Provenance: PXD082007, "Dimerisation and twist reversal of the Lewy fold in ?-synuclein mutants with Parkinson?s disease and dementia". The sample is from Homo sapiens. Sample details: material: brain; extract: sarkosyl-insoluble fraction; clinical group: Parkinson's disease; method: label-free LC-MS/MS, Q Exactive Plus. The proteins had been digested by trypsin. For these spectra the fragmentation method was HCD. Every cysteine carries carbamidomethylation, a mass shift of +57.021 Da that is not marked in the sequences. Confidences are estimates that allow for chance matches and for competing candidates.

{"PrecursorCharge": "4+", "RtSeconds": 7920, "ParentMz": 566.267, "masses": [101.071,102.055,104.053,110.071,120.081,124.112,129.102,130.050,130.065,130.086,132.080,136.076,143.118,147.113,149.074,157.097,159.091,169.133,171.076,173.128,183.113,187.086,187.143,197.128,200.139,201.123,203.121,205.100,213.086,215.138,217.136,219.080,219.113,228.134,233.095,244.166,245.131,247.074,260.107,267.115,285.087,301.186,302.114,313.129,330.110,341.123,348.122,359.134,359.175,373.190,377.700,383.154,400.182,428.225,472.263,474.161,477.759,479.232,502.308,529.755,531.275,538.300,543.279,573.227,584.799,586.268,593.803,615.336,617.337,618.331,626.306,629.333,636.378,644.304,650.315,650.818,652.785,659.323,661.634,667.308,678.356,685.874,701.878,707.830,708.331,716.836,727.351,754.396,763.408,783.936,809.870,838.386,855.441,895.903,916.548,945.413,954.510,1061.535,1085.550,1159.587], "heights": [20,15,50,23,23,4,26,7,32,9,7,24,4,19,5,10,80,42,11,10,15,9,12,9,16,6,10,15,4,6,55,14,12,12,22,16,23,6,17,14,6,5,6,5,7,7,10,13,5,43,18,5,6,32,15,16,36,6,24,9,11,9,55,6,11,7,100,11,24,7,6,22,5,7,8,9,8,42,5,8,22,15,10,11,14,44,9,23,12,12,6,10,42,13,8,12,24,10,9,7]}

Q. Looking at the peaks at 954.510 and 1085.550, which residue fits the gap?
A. The two peaks differ by 131.040; this matches methionine (M), residue mass 131.040.

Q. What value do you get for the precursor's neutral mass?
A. The value is 2261.039 Da, the product of (m/z − 1.00728) and 4.

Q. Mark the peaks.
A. 147.113: y1 +K, 502.308: y4 +QAR, 617.337: y5 +D, 754.396: y6 +H, 377.700: y6++, 855.441: y7 +T, 428.225: y7++, 954.510: y8 +V, 477.759: y8++, 1085.550: y9 +M, 543.279: y9++, 593.803: y10++ +T, 659.323: y11++ +M, 716.836: y12++ +D, 809.870: y13++ +W, 838.386: y14++ +G, 895.903: y15++ +N(+0.98), 245.131: b2 +IM, 373.190: b3 +Q, 472.263: b4 +V, 644.304: b6 +N(+0.98)G, 945.413: b8 +WD, 129.102: y1-H2O, 130.086: y1-NH3, 584.799: y10-H2O++, 650.315: y11-H2O++, 707.830: y12-H2O++, 217.136: a2, 173.128: internal VT-CO, 183.113: internal VT-H2O, 200.139: internal QV-CO, 201.123: internal VT, 205.100: internal MT-CO, 219.080: internal DM-CO, 228.134: internal QV, 233.095: internal MT, 247.074: internal DM, 260.107: internal MQ, 302.114: internal WD, 330.110: internal DMT-H2O, 348.122: internal DMT, 359.134: internal N(+0.98)GW, 359.175: internal MQV, 400.182: internal QVN(+0.98)G, 474.161: internal N(+0.98)GWD, 101.071: Imm-Q, 104.053: Imm-M, 110.071: Imm-H, 159.091: Imm-W, 650.818: y11-H2O++ isotope, 708.331: y12-H2O++ isotope

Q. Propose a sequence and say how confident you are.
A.
* IMQVN(+0.98)GWDMTMVTHDQARK (98%)

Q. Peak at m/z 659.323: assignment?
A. The peak at m/z 659.323 is the ion y11++, which here means the last 11 residues (MTMVTHDQARK), charge 2+.